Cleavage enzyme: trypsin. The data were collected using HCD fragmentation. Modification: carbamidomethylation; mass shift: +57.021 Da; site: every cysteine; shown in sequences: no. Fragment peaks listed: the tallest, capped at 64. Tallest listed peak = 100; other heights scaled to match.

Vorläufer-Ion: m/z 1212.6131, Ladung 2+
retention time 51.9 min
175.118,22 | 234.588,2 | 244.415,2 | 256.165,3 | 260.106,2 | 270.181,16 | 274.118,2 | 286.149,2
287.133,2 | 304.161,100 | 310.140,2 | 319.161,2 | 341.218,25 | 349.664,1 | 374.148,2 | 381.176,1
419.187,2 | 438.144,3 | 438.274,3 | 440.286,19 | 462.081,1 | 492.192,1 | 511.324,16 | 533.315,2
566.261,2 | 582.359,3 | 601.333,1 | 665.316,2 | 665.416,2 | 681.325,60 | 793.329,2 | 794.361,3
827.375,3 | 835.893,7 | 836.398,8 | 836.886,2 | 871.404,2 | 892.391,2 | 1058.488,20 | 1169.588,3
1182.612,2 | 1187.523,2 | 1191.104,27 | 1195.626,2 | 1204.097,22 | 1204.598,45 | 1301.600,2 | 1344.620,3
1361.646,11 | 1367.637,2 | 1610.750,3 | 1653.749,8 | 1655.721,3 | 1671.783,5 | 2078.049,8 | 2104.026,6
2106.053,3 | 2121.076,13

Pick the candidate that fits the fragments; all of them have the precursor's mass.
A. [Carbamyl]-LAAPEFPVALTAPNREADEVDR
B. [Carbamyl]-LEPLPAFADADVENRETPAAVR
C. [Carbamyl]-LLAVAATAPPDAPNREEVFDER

[Carbamyl]-LLAVAATAPPDAPNREEVFDER (C).

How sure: very high
Annotated peaks:
  175.118 y1
  270.181 b2
  286.149 y2-18
  287.133 y2-17
  304.161 y2
  310.140 internal-PPD
  341.218 b3
  381.176 internal-APPD
  419.187 y3
  440.286 b4
  511.324 b5
  566.261 y4
  582.359 b6
  665.316 y5
  681.325 y11(2+)
  794.361 y6
  827.375 y14-17(2+)
  835.893 y14(2+)
  836.398 y14(2+) isotope
  871.404 y15(2+)
  1204.097 precursor-17(2+)
  1204.598 precursor-17(2+) isotope
  1344.620 y11-17
  1361.646 y11
  1653.749 y14-17
  2104.026 b20-17
  2121.076 b20